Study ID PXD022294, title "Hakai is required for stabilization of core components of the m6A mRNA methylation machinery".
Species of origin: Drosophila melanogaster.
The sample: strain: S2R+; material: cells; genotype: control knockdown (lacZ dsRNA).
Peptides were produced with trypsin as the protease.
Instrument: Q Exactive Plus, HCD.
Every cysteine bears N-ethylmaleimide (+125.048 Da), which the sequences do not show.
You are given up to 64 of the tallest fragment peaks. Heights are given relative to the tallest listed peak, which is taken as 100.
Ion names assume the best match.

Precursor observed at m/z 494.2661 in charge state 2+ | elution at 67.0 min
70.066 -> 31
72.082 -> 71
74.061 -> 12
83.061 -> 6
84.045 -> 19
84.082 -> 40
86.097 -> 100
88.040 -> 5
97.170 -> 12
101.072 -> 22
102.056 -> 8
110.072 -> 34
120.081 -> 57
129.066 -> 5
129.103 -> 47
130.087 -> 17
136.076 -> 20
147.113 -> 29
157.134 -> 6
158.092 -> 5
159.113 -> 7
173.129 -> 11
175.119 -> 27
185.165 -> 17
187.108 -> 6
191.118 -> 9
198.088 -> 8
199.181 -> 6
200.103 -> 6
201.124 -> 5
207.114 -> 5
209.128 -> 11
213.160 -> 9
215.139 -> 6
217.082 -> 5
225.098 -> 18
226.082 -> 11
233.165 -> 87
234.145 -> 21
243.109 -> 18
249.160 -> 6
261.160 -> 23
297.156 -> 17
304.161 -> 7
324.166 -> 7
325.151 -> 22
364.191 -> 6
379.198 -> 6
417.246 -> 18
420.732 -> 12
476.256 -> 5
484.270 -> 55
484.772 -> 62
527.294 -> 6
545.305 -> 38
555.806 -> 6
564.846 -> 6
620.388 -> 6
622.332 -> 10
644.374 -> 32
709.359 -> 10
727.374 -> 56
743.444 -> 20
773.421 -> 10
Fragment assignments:
243.109 y2 +HS
207.114 y4++ +LG
727.374 y7 +ADK
364.191 y7++
420.732 y8++ +I
261.160 b2 +FI
88.040 y1-H2O
225.098 y2-H2O
709.359 y7-H2O
233.165 a2
84.082 imm. K-NH3
86.097 imm. L/I
110.072 imm. H
120.081 imm. F
Suggested sequence: FIADKLGHS
How sure: highly likely, 95%
Mods: none
Elemental formula: C45H70N12O13
Calculated mass: 986.5185 Da
Error: -0.9 ppm
Bonds covered: 4 of 8
From protein: Cap-specific mRNA (nucleoside-2'-O-)-methyltransferase 1 (Cmtr1, Q9W4N2)
Residues: 780-788
Organism: Drosophila melanogaster
Neutral mass: 986.518 Da
Stretches of unproven order: A3-K5, L6-G7, H8-S9
Probably mixed in: QNVVQLER, charge 2, m/z 493.28; its peaks: y1 175.119, y2 304.161, y3 417.246, y4 545.305, y5 644.374, y6 743.444